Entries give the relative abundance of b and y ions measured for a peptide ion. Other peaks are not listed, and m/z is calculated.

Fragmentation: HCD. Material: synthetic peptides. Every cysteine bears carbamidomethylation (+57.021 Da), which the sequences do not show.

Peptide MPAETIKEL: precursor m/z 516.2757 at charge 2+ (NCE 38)
132.102 79 y(1)
229.101 14 b(2)
300.138 37 b(3)
389.239 100 y(3)
429.180 13 b(4)
450.755 36 y(8)++
502.324 12 y(4)
530.228 9 b(5)
603.371 19 y(5)
732.414 29 y(6)
803.451 38 y(7)
900.504 29 y(8)

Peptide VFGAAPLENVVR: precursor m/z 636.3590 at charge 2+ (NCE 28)
175.119 2 y(1)
247.144 14 b(2)
274.187 1 y(2)
304.166 16 b(3)
375.203 10 b(4)
413.743 18 y(7)++
446.240 10 b(5)
449.261 7 y(8)++
484.780 1 y(9)++
487.299 3 y(4)
513.291 1 y(10)++
543.293 1 b(6)
586.825 5 y(11)++
616.341 3 y(5)
656.377 1 b(7)
729.425 3 y(6)
785.419 1 b(8)
826.478 100 y(7)
897.515 26 y(8)
968.552 7 y(9)
998.531 1 b(10)
1025.574 54 y(10)
1172.642 3 y(11)

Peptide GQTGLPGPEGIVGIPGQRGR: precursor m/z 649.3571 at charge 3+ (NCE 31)
175.119 2 y(1)
186.087 5 b(2)
232.140 1 y(2)
287.135 2 b(3)
287.164 1 y(5)++
344.156 1 b(4)
457.241 4 b(5)
470.278 1 y(9)++
555.331 3 y(11)++
611.315 1 b(7)
619.852 1 y(12)++
668.378 3 y(13)++
670.374 2 y(6)
696.889 7 y(14)++
745.415 100 y(15)++
801.957 2 y(16)++
830.468 10 y(17)++
880.992 12 y(18)++

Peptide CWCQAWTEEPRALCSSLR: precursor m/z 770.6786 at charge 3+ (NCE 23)
175.119 2 y(1)
347.117 32 b(2)
507.148 15 b(3)
530.290 20 y(9)++
594.811 11 y(10)++
635.206 7 b(4)
659.333 11 y(11)++
706.244 12 b(5)
709.856 37 y(12)++
802.896 52 y(13)++
838.415 40 y(14)++
892.323 6 b(6)
902.444 42 y(15)++
982.459 100 y(16)++
1075.499 2 y(17)++

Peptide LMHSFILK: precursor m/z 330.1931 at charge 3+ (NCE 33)
147.113 100 y(1)
191.599 1 b(3)++
245.132 1 b(2)
260.197 66 y(2)
372.724 31 y(6)++
373.281 14 y(3)
382.191 15 b(3)
438.244 3 y(7)++
469.223 7 b(4)
520.349 8 y(4)
607.381 29 y(5)
616.291 13 b(5)
729.375 1 b(6)
744.440 10 y(6)

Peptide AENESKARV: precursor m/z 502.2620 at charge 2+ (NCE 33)
118.086 54 y(1)
201.087 84 b(2)
402.222 82 y(7)++
560.352 100 y(5)
689.394 53 y(6)
803.437 92 y(7)

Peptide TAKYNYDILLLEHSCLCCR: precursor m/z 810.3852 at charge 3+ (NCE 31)
173.092 24 b(2)
175.119 16 y(1)
301.187 25 b(3)
335.150 6 y(2)
428.695 3 b(7)++
464.250 55 b(4)
485.237 3 b(8)++
495.180 18 y(3)
496.697 55 y(7)++
541.779 11 b(9)++
578.293 13 b(5)
608.264 11 y(4)
617.760 25 y(9)++
674.302 24 y(10)++
730.844 28 y(11)++
741.357 8 b(6)
768.295 38 y(5)
787.386 28 y(12)++
831.430 6 b(14)++
844.899 27 y(13)++
855.327 100 y(6)
926.431 34 y(14)++
969.468 22 b(8)
983.453 74 y(15)++
992.386 90 y(7)
1064.984 85 y(16)++
1082.552 17 b(9)
1121.428 73 y(8)
1129.032 17 y(17)++
1195.636 9 b(10)
1234.513 53 y(9)
1347.597 22 y(10)
1437.762 3 b(12)
1460.681 11 y(11)

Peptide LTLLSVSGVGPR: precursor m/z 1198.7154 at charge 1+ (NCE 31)
175.119 41 y(1)
272.172 65 y(2)
328.223 51 b(3)
329.193 100 y(3)
485.283 67 y(5)
572.315 59 y(6)
627.408 45 b(6)
671.383 52 y(7)
758.416 66 y(8)

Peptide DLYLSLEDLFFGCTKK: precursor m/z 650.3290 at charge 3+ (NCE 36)
147.113 12 y(1)
229.118 77 b(2)
275.208 13 y(2)
376.255 19 y(3)
392.182 29 b(3)
444.226 6 y(7)++
536.286 15 y(4)
558.281 23 y(9)++
593.308 77 y(5)
622.803 11 y(10)++
679.345 10 y(11)++
722.861 30 y(12)++
740.376 99 y(6)
779.403 13 y(13)++
860.934 2 y(14)++
887.444 100 y(7)
1000.528 46 y(8)
1115.555 61 y(9)
1244.598 55 y(10)
1357.682 11 y(11)
1444.714 21 y(12)

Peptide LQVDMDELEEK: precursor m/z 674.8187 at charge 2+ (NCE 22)
147.113 3 y(1)
242.150 89 b(2)
276.155 6 y(2)
341.218 18 b(3)
405.198 5 y(3)
456.245 5 b(4)
518.282 4 y(4)
554.247 2 y(9)++
587.286 4 b(5)
618.277 13 y(10)++
647.325 8 y(5)
702.313 2 b(6)
762.352 9 y(6)
831.355 2 b(7)
893.392 9 y(7)
944.439 2 b(8)
1008.419 41 y(8)
1073.482 2 b(9)
1107.487 100 y(9)

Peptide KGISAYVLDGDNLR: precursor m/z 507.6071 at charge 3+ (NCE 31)
175.119 12 y(1)
287.651 1 y(5)++
288.203 4 y(2)
299.208 3 b(3)
310.674 1 b(6)++
345.164 3 y(6)++
360.208 1 b(7)++
386.240 2 b(4)
401.706 6 y(7)++
402.246 17 y(3)
457.277 18 b(5)
517.273 8 y(4)
574.294 62 y(5)
620.340 72 b(6)
689.321 100 y(6)
719.409 73 b(7)
802.405 36 y(7)
832.493 4 b(8)
901.474 2 y(8)
947.520 1 b(9)

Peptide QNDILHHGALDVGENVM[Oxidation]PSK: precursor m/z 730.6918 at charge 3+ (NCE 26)
147.113 12 y(1)
243.109 6 b(2)
331.198 68 y(3)
358.136 5 b(3)
478.233 17 y(4)
488.742 6 y(9)++
493.744 12 b(9)++
550.286 11 b(10)++
577.301 7 y(5)
607.799 54 b(11)++
657.333 19 b(12)++
685.844 5 b(13)++
691.344 25 y(6)
721.363 24 b(6)
735.356 27 y(14)++
750.365 11 b(14)++
803.886 18 y(15)++
807.387 11 b(15)++
820.387 21 y(7)
856.921 15 b(16)++
860.428 31 y(16)++
877.408 100 y(8)
916.970 13 y(17)++
930.439 12 b(17)++
974.483 38 y(18)++
976.477 40 y(9)
1031.505 20 y(19)++
1091.504 36 y(10)
1204.588 14 y(11)
1275.625 7 y(12)
1332.646 13 y(13)